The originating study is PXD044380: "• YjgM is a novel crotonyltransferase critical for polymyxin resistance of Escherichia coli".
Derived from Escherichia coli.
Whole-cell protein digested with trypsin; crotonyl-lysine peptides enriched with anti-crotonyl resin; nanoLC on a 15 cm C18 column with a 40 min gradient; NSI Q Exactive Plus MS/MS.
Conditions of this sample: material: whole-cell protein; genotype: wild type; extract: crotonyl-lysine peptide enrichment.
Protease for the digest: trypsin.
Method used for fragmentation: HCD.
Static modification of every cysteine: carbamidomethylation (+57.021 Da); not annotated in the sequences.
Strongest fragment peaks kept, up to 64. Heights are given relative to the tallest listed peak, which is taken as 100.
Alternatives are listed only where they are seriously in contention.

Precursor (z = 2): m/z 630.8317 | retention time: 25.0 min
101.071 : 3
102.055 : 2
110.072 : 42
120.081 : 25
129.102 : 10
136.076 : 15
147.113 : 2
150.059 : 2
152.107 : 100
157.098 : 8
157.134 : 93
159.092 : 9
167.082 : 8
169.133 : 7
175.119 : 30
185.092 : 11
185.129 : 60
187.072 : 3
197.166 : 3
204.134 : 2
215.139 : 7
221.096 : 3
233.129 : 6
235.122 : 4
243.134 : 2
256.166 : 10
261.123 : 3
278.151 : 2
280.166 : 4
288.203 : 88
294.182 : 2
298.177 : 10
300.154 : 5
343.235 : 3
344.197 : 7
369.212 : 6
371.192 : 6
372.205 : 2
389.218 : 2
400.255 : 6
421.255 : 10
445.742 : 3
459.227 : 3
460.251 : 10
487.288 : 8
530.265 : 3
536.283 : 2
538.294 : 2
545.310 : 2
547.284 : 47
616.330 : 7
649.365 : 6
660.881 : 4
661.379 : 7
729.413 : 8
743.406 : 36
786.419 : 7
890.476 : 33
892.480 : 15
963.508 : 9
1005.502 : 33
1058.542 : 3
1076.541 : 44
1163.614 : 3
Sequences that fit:
1. ALADFK(cr)SGDIR [99%]
Formula: C56H89N15O18
Theoretical neutral mass: 1259.6510 Da
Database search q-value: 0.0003
Protein's organism: Escherichia coli
Measured neutral mass: 1259.649 Da
Explained peaks: y1 +R at 175.12; y2 +I at 288.20; y4 +GD at 460.25; y5 +S at 547.28; y6 +K(cr) at 743.41; y6^2+ at 372.21; y7 +F at 890.48; y7^2+ at 445.74; y8 +D at 1005.50; y9 +A at 1076.54; b2 +AL at 185.13; b3 +A at 256.17; b4 +D at 371.19; a2 at 157.13; int(AD) at 187.07; int(LAD) at 300.15; int(FK(cr)) at 344.20; int(DFK(cr)) at 459.23; int(ADFK(cr)) at 530.27; F immonium at 120.08